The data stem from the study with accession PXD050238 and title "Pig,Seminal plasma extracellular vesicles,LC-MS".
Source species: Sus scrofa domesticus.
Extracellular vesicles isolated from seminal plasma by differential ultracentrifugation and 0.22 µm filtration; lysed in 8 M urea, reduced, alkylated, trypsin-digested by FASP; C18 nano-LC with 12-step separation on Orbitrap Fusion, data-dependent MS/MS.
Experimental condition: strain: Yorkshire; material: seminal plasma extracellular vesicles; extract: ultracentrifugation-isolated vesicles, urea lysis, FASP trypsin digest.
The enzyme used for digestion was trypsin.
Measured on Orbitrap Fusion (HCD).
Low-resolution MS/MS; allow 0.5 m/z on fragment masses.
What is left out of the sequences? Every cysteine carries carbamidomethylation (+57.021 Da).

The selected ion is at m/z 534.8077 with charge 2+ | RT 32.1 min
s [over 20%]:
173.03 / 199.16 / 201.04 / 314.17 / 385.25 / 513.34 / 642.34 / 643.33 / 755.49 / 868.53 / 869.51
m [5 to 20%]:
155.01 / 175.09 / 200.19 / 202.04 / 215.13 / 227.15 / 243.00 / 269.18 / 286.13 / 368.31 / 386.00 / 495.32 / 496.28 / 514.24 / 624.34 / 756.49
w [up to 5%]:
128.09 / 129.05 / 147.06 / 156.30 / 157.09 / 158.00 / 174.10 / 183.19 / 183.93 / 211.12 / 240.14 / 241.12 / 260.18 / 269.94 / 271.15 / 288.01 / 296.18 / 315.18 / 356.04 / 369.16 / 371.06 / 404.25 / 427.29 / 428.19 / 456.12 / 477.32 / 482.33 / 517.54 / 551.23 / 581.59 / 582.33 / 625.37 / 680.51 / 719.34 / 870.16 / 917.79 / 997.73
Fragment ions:
175.09,y1 +R
385.25,y3 +PL
513.34,y4 +Q
642.34,y5 +E
755.49,y6 +I
868.53,y7 +L
201.04,b2 +AE
314.17,b3 +L
427.29,b4 +I
157.09,y1-H2O
158.00,y1-NH3
271.15,y2-NH3
368.31,y3-NH3
495.32,y4-H2O
496.28,y4-NH3
624.34,y5-H2O
296.18,b3-H2O
173.03,a2
286.13,a3
369.16,y3-NH3 M+1
514.24,y4 M+1
643.33,y5 M+1
756.49,y6 M+1
869.51,y7 M+1
Peptide matches: {"AELIEQPLR": "confident, 99%"}
Modifications: none; Chemical formula: C47H81N13O15; Calculated mass: 1067.5975 Da; Share of listed intensity explained: 78%; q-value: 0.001; Residues the ladder does not order: A1-E2, P7-L8